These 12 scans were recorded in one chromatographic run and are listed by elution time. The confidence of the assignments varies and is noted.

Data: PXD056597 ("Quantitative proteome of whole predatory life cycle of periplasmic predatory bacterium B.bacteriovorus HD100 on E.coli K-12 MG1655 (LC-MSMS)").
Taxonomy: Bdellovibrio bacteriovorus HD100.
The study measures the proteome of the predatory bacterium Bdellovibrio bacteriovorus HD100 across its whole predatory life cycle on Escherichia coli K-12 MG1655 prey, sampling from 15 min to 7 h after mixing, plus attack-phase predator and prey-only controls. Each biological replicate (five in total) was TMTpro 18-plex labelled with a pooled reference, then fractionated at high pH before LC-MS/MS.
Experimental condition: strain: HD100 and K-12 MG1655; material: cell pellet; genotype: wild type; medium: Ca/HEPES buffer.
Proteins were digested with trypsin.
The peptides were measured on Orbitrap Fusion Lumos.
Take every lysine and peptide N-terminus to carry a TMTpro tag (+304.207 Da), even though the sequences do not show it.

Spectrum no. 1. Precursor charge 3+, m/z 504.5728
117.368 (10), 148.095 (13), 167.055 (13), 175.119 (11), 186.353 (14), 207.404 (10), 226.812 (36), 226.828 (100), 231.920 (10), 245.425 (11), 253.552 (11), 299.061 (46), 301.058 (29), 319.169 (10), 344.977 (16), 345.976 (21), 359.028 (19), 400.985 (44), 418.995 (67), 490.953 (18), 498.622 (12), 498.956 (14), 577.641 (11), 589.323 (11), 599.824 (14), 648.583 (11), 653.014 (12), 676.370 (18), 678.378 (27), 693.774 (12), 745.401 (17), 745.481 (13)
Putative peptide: not identified
Precursor neutral mass: 1510.697 Da

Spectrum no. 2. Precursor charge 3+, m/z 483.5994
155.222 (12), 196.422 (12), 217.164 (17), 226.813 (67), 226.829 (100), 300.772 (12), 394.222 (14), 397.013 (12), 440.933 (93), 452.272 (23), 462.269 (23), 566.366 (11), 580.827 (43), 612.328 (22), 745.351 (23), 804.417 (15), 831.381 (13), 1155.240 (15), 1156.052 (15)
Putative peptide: no peptide assigned
Precursor neutral mass: 1447.776 Da

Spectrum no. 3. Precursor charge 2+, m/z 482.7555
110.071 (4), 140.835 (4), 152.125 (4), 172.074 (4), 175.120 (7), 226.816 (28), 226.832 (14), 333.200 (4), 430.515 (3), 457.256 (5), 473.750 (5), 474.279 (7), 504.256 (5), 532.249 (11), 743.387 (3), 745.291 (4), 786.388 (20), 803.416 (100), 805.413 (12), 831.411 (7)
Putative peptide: no confident match
Precursor neutral mass: 963.496 Da

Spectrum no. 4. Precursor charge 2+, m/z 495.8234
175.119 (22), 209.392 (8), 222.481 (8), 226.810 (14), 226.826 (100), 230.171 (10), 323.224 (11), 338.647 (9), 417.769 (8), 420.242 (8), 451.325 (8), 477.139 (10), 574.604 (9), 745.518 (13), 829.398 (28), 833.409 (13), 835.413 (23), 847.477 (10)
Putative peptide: no confident match
Precursor neutral mass: 989.632 Da

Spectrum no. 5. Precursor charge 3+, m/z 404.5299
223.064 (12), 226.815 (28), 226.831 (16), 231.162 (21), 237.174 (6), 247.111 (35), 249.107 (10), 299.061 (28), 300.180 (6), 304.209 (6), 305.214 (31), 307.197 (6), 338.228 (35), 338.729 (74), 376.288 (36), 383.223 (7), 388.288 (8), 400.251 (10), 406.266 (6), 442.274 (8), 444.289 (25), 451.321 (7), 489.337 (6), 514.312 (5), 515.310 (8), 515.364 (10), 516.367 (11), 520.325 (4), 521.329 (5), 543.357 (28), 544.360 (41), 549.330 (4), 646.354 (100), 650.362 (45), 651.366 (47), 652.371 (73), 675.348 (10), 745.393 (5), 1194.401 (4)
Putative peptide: not identified
Precursor neutral mass: 1210.568 Da

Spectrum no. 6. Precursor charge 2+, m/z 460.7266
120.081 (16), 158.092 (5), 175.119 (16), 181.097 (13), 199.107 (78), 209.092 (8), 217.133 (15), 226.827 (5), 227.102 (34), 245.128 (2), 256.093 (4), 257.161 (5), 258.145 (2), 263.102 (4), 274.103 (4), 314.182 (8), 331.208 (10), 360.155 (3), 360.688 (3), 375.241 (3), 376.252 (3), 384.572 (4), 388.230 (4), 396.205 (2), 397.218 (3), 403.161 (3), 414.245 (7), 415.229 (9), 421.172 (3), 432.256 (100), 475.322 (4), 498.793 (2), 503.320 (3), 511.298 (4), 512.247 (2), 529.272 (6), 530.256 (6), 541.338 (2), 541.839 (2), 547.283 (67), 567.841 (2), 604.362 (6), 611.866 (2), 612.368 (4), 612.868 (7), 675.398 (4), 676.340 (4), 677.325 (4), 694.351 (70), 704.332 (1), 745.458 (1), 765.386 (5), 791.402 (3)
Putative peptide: no reliable match
Precursor neutral mass: 919.439 Da

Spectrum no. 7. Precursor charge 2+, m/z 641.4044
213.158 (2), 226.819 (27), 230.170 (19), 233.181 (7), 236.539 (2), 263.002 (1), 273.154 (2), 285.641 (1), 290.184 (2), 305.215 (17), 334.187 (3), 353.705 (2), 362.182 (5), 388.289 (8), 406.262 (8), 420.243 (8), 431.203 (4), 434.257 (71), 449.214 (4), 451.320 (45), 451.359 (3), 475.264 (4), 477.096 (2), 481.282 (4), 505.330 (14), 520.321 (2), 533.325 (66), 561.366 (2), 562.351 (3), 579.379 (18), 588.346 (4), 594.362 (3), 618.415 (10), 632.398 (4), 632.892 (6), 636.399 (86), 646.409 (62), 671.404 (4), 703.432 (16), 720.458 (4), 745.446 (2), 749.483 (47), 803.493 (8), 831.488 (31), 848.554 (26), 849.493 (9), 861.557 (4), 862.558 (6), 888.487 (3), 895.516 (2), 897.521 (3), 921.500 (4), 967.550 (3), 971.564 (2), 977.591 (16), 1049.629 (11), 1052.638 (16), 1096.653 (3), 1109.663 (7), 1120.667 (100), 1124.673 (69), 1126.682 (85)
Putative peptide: none found
Precursor neutral mass: 1280.794 Da

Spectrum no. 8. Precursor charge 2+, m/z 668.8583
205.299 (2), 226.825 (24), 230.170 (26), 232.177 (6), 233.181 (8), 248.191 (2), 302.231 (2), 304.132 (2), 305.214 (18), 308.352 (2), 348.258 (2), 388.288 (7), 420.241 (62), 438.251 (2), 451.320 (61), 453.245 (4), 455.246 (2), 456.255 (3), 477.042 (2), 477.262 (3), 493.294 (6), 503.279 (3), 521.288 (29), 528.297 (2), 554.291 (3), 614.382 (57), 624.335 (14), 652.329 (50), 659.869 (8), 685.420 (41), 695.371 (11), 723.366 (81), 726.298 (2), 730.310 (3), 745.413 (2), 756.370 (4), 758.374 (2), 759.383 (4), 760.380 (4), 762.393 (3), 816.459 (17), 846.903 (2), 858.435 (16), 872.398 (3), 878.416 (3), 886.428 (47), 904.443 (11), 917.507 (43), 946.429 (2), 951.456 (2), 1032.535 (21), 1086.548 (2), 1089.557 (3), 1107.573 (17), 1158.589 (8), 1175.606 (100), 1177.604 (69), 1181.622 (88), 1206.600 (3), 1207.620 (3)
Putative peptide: unknown
Precursor neutral mass: 1335.702 Da

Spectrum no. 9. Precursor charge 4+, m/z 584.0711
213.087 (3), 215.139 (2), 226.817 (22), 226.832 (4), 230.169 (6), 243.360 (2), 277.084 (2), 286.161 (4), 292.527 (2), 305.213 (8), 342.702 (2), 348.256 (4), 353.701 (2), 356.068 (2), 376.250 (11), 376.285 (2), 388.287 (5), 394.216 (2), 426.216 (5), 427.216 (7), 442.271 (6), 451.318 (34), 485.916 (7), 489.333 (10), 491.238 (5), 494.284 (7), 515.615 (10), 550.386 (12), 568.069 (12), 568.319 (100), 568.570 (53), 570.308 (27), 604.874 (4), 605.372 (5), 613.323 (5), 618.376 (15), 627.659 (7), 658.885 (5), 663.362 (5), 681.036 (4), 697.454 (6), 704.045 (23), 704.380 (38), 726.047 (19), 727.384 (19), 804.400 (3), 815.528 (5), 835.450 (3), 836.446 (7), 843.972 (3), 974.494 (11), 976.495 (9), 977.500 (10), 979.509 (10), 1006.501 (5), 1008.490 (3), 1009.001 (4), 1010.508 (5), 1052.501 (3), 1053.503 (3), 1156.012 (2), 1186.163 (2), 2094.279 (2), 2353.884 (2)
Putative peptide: not identified
Precursor neutral mass: 2332.255 Da

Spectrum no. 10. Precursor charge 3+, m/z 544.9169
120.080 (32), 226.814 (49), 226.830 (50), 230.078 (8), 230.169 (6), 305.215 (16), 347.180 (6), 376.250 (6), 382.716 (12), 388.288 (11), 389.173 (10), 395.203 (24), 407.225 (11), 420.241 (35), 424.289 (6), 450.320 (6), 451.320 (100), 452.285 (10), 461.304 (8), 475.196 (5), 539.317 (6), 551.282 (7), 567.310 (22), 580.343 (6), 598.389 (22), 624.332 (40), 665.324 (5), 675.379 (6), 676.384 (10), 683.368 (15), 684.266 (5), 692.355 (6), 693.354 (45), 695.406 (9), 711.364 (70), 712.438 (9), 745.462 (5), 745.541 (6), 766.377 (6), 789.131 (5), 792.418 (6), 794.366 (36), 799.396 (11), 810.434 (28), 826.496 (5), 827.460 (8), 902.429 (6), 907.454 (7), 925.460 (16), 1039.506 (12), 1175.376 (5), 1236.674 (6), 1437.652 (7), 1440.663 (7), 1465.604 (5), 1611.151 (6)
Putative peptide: no peptide assigned
Precursor neutral mass: 1631.729 Da

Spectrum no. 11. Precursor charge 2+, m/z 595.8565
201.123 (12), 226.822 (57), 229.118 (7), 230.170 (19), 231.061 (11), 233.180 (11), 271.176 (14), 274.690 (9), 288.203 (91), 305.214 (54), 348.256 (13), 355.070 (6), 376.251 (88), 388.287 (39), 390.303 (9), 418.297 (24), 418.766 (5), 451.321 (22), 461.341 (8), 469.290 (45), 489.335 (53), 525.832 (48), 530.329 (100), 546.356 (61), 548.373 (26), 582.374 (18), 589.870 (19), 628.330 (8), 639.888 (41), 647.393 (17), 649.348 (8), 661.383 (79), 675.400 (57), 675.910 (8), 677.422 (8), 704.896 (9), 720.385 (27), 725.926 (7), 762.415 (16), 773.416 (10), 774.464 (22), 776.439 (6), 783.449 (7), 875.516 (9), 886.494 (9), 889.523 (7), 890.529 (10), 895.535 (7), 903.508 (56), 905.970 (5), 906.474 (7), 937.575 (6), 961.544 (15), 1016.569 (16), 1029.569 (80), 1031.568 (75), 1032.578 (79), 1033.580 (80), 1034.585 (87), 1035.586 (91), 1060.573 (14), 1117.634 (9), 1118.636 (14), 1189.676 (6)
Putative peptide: unidentified
Precursor neutral mass: 1189.698 Da

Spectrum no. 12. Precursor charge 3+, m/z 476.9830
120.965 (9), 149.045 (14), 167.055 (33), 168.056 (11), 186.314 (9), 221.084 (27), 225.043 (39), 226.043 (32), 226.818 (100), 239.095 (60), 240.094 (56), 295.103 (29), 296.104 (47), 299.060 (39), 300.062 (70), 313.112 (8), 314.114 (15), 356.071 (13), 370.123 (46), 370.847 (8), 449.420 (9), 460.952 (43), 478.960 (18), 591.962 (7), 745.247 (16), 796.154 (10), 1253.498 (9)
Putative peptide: no peptide assigned
Precursor neutral mass: 1427.927 Da